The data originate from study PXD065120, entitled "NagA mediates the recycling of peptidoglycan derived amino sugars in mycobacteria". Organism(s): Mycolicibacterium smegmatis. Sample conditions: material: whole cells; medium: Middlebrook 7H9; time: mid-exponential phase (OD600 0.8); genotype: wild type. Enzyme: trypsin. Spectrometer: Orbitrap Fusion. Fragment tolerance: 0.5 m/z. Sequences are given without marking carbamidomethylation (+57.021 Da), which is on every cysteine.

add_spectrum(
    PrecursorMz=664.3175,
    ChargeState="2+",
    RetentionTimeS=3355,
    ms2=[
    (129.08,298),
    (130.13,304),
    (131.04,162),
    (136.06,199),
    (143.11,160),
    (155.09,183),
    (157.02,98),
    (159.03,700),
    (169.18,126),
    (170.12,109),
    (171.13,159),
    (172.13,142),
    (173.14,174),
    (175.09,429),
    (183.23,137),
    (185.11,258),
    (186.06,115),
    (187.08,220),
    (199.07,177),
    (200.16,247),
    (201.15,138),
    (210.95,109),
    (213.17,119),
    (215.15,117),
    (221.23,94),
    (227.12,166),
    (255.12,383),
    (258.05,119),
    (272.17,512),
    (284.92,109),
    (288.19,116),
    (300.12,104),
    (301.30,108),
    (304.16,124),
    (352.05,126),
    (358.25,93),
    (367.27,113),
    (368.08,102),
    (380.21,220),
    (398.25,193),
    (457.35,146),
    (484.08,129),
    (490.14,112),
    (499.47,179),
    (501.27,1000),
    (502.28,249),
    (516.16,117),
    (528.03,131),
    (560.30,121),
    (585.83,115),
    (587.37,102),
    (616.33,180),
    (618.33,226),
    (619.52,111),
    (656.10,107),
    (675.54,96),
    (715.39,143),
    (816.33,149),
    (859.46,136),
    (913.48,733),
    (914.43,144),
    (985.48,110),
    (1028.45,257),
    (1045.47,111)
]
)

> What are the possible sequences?
#1 WLDPTVDPNDR [0.99]

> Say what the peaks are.
| m/z | ion |
|---|---|
| 175.09 | y1 |
| 272.17 | a2 |
| 300.12 | b2 |
| 358.25 | y6²⁺ |
| 457.35 | y8²⁺ |
| 501.27 | y4 |
| 502.28 | y4 13C |
| 616.33 | y5 |
| 715.39 | y6 |
| 816.33 | y7 |
| 913.48 | y8 |
| 914.43 | y8 13C |
| 1028.45 | y9 |

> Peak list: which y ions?
y1, y4, y5, y6, y7, y8 and y9.

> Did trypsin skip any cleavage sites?
The peptide contains none.

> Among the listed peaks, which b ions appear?
b2.

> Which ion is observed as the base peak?
m/z 501.27 represents y4, namely the last 4 residues (PNDR), charge 1+.